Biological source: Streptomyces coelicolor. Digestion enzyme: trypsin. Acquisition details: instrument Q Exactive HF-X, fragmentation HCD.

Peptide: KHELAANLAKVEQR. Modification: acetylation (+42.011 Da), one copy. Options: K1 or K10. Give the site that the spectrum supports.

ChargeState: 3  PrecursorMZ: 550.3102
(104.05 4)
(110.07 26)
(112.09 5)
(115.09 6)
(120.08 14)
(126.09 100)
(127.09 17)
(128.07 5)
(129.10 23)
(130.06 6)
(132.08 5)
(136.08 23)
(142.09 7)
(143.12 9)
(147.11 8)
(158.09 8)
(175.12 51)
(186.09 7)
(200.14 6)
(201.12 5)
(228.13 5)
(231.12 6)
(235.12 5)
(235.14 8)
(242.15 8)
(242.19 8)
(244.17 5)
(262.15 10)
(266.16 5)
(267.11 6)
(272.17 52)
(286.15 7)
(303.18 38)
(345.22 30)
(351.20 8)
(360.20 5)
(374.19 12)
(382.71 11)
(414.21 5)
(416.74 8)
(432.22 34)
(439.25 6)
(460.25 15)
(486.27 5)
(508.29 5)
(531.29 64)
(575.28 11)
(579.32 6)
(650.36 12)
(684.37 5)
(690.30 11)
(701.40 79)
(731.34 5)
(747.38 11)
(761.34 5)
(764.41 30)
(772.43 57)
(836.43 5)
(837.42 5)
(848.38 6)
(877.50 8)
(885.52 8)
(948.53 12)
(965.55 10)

The modification is placed on K10, which gives KHELAANLAK(+42.01)VEQR. With the modification on K10 there is a fit to y5 at 701.40, b7 at 764.41 and y6 at 772.43; with it on K1 there is not.

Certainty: near certain
Ion assignments: [(110.07, "H immonium"), (112.09, "R-NH3 immonium"), (126.09, "K(ac)-NH3 immonium"), (143.12, "K(ac) immonium"), (158.09, "y1-NH3"), (175.12, "y1"), (186.09, "internal AN"), (200.14, "internal NL-CO"), (228.13, "internal NL"), (242.15, "internal AK(+42.01)"), (266.16, "b2"), (267.11, "internal HE"), (286.15, "y2-NH3"), (303.18, "y2"), (351.20, "y5^2+"), (374.19, "b7-NH3^2+"), (382.71, "b7^2+"), (414.21, "y3-H2O"), (432.22, "y3"), (439.25, "b8^2+"), (508.29, "b4"), (531.29, "y4"), (579.32, "b5"), (650.36, "b6"), (684.37, "y5-NH3"), (701.40, "y5"), (747.38, "b7-NH3"), (764.41, "b7"), (772.43, "y6"), (877.50, "b8"), (885.52, "y7"), (948.53, "b9")]